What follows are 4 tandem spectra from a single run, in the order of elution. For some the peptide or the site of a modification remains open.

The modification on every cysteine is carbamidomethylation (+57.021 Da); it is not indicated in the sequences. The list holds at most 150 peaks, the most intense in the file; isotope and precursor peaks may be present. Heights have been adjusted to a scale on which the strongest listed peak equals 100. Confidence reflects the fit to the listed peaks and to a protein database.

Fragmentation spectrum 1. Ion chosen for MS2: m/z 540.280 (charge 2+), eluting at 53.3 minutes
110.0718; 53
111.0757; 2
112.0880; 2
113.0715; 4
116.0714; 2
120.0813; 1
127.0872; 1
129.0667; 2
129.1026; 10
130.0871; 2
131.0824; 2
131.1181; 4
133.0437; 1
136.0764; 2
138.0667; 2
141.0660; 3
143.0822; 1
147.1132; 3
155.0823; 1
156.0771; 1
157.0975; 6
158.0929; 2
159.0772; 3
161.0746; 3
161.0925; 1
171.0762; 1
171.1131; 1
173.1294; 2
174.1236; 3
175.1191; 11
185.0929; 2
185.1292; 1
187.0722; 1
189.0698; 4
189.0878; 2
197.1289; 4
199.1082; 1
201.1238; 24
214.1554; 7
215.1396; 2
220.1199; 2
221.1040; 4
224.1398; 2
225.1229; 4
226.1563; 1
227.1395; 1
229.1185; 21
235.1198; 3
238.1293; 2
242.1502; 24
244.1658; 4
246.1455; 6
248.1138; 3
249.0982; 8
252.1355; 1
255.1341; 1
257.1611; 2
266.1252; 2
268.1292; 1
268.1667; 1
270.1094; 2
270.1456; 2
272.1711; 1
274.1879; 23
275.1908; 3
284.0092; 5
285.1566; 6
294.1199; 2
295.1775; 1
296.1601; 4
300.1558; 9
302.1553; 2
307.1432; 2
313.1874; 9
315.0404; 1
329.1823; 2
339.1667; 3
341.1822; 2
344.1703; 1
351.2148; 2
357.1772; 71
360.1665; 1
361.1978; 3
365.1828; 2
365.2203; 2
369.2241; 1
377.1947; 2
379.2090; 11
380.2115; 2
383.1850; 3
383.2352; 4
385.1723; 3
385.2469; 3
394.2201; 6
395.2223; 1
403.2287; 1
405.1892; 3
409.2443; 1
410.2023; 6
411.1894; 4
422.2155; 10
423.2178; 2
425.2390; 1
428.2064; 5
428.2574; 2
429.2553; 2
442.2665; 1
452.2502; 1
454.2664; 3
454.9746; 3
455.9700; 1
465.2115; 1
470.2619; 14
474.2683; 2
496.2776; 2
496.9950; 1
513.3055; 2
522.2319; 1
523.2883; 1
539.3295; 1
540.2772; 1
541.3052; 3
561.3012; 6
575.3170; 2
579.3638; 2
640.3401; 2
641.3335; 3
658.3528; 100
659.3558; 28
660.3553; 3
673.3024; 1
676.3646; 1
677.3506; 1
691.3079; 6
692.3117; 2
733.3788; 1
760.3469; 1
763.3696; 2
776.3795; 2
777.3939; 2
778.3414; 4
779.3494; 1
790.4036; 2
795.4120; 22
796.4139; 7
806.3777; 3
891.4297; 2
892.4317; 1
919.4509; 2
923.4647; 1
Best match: [Carbamyl]-LQHPSAEVR (confidence 90%)
Molecular formula: C45H74N16O15; Share of listed intensity explained: 52%; From protein: HEAT repeat-containing protein 3 (HEATR3, Q7Z4Q2); Species: Homo sapiens
Explained peaks: 110.07 is imm H; 111.08 is imm H iso1; 112.09 is imm R-NH3; 129.10 is a1; 131.08 is int SA-CO; 141.07 is int SA-H2O; 157.10 is b1; 158.09 is y1-NH3; 159.08 is int SA; 175.12 is y1; 185.09 is int PS; 201.12 is int EV-CO; 229.12 is int EV; 235.12 is int HP; 238.13 is int QH-CO; 257.16 is a2; 266.13 is int QH; 268.13 is b2-NH3; 274.19 is y2; 275.19 is y2 iso1; 285.16 is b2; 300.16 is int AEV; 385.17 is int PSAE; 394.22 is a3; 395.22 is a3 iso1; 403.23 is y3; 405.19 is b3-NH3; 422.22 is b3; 423.22 is b3 iso1; 474.27 is y4; 561.30 is y5; 640.34 is y6-H2O; 658.35 is y6; 659.36 is y6 iso1; 660.36 is y6 iso2; 795.41 is y7; 796.41 is y7 iso1; 806.38 is b7; 923.46 is y8

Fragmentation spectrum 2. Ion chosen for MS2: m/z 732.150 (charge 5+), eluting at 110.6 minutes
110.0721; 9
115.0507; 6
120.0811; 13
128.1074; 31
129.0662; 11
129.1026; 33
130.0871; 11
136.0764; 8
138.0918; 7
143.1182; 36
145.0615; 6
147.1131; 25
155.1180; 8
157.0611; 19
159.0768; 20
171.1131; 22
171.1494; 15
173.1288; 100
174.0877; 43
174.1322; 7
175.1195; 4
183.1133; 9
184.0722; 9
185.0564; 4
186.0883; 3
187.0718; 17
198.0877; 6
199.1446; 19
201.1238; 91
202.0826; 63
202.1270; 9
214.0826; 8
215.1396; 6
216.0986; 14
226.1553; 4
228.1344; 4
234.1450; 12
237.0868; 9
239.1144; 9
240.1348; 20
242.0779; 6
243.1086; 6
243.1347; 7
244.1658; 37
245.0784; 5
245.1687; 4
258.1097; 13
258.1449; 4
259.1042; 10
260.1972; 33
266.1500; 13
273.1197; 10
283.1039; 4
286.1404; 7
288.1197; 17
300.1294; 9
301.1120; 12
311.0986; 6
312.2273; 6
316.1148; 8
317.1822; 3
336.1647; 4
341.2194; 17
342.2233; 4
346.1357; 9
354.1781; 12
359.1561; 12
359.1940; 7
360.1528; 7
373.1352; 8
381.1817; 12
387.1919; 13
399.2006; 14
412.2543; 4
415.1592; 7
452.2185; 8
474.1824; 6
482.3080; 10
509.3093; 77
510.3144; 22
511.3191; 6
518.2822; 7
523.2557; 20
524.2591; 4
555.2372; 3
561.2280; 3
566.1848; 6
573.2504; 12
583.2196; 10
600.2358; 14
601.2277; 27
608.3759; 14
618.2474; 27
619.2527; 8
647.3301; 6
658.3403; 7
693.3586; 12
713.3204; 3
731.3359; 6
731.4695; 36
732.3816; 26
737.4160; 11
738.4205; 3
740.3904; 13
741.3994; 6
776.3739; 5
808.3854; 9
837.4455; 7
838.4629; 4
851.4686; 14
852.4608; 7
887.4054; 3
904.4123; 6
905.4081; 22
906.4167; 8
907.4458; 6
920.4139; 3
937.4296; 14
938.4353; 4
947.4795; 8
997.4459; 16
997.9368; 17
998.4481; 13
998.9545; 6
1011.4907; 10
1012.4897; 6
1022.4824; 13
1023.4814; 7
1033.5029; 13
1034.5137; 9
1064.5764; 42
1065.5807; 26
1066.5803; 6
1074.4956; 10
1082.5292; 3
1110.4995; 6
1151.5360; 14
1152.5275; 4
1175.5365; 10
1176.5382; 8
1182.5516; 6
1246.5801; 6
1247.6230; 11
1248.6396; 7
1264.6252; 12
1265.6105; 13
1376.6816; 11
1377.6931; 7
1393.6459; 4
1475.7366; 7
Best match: NSGSSQGLGGSPGSHSHTTMANKVETLKEEEEELK at M+1 (confidence 80%); alternatively NSGSSQGLGGSPGSHSHTTMAN[Deamidated]KVETLKEEEEELK (confidence 10%)
Deamidation and a 13C precursor both add about 1 Da.
Explained peaks under the best match: 110.07 is imm H; 129.10 is y1-H2O; 130.09 is y1-NH3; 147.11 is y1; 174.09 is a2; 184.07 is b2-H2O; 185.06 is b2-NH3; 202.08 is b2; 228.13 is int GLG; 242.08 is b3-NH3; 259.10 is b3; 260.20 is y2; 273.12 is int SQG; 346.14 is b4; 360.15 is int GSSQ; 415.16 is b5-H2O; 518.28 is y4; 561.23 is b6; 600.24 is b7-H2O; 601.23 is b7-NH3; 618.25 is b7; 619.25 is b7 iso1; 647.33 is y5; 713.32 is b8-H2O; 776.37 is y6; 887.41 is y7-H2O; 905.41 is y7; 906.42 is y7 iso1; 1033.50 is y8; 1034.51 is y8 iso1; 1247.62 is y10; 1376.68 is y11; 1377.69 is y11 iso1; 1475.74 is y12

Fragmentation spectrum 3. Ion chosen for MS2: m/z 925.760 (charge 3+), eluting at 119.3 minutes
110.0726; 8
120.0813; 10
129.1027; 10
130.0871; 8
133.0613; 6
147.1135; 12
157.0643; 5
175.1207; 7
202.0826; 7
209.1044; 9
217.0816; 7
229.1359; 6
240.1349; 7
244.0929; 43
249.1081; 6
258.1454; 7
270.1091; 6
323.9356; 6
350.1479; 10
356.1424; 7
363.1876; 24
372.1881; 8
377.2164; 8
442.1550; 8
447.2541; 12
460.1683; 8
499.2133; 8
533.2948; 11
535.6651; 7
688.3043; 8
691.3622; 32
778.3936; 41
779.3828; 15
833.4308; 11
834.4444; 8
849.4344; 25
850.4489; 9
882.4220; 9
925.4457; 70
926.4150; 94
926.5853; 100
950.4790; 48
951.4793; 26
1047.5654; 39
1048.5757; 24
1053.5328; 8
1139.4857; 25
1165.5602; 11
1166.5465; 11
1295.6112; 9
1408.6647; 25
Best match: ASVNSETESSFNINENTTASGTGLSEK at M+1 (confidence 90%)
Molecular formula: C112H180N32O50; Share of listed intensity explained: 42%; From protein: mRNA cap guanine-N(7) methyltransferase (RNMT, O43148); Species: Homo sapiens
Explained peaks: 120.08 is imm F; 129.10 is y1-H2O; 130.09 is y1-NH3; 147.11 is y1; 202.08 is int NS; 217.08 is int SE; 240.13 is b3-H2O; 244.09 is int NE; 258.15 is b3; 363.19 is y3; 372.19 is b4; 533.29 is y5; 691.36 is y7; 778.39 is y8; 849.43 is y9; 950.48 is y10; 951.48 is y10 iso1; 1139.49 is b11; 1165.56 is y12; 1408.66 is y14

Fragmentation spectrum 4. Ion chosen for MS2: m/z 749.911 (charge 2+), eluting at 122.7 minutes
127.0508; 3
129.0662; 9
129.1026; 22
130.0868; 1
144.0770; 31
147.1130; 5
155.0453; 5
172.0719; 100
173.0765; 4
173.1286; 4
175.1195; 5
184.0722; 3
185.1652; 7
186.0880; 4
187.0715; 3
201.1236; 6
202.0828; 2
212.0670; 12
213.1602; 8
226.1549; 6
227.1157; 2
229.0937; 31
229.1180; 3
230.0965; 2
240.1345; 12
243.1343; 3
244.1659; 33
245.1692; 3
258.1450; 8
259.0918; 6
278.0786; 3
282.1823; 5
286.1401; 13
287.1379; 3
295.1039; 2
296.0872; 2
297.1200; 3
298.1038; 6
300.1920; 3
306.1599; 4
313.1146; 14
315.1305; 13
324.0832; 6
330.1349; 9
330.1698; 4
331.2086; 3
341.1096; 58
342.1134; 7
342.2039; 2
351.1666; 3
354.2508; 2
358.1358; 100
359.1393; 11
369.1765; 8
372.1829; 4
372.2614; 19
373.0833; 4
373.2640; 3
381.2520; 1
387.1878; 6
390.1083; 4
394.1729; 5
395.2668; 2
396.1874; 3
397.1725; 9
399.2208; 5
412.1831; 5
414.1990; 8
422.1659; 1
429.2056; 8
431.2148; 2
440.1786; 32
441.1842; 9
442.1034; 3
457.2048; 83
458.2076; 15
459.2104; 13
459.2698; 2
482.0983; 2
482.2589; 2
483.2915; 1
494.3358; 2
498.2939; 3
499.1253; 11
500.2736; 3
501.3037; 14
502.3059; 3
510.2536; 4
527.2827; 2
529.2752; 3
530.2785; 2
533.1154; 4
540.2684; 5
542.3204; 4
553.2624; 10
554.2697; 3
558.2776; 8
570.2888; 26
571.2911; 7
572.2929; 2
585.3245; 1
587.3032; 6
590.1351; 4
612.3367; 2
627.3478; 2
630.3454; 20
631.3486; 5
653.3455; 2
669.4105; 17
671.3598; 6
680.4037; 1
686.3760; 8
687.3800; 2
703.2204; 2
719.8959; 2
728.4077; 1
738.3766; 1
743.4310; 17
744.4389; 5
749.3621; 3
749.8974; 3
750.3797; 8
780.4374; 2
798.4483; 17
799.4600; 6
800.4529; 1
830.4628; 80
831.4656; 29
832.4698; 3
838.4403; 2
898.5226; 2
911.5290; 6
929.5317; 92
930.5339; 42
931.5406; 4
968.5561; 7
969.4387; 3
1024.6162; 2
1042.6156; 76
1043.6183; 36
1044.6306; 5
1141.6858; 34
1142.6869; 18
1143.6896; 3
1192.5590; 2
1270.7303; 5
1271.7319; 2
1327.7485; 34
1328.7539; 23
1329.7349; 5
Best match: [Carbamyl]-QGEVIVSIEEKPK (confidence 99%)
Molecular formula: C65H111N17O23; Share of listed intensity explained: 79%; From protein: Nuclear autoantigenic sperm protein (NASP, P49321); Species: Homo sapiens
Explained peaks: 129.10 is y1-H2O; 130.09 is y1-NH3; 144.08 is a1; 147.11 is y1; 172.07 is b1; 173.08 is b1 iso1; 173.13 is int SI-CO; 185.17 is int VI-CO; 187.07 is int GE; 201.12 is int SI; 212.07 is b2-NH3; 213.16 is int VI; 226.15 is y2-H2O; 229.09 is b2; 229.12 is int EV; 230.10 is b2 iso1; 240.13 is int EK-H2O; 243.13 is int IE; 244.17 is y2; 245.17 is y2 iso1; 258.15 is int EK; 259.09 is int EE; 282.18 is int IVS-H2O; 286.14 is int GEV; 300.19 is int IVS; 341.11 is b3-NH3; 342.11 is b3-NH3 iso1; 342.20 is int EVI; 354.25 is y3-H2O; 358.14 is b3; 359.14 is b3 iso1; 369.18 is int EEK-H2O; 372.26 is y3; 373.26 is y3 iso1; 387.19 is int EEK; 440.18 is b4-NH3; 441.18 is b4-NH3 iso1; 457.20 is b4; 458.21 is b4 iso1; 459.21 is int SIEE; 483.29 is y4-H2O; 500.27 is int IEEK; 501.30 is y4; 502.31 is y4 iso1; 553.26 is b5-NH3; 554.27 is b5-NH3 iso1; 570.29 is b5; 571.29 is b5 iso1; 572.29 is b5 iso2; 612.34 is y5-H2O; 627.35 is y11-NH3(2+); 630.35 is y5; 631.35 is y5 iso1; 738.38 is b7-H2O; 743.43 is y6; 744.44 is y6 iso1; 830.46 is y7; 831.47 is y7 iso1; 832.47 is y7 iso2; 911.53 is y8-H2O; 929.53 is y8; 930.53 is y8 iso1; 931.54 is y8 iso2; 1042.62 is y9; 1043.62 is y9 iso1; 1044.63 is y9 iso2; 1141.69 is y10; 1142.69 is y10 iso1; 1143.69 is y10 iso2; 1270.73 is y11; 1271.73 is y11 iso1; 1327.75 is y12; 1328.75 is y12 iso1

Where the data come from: The material is from Homo sapiens. Sample details: strain: HEK293T; material: cells; method: Q Exactive, data-dependent MS/MS. The peptides result from digestion with trypsin. The fragmentation method was HCD.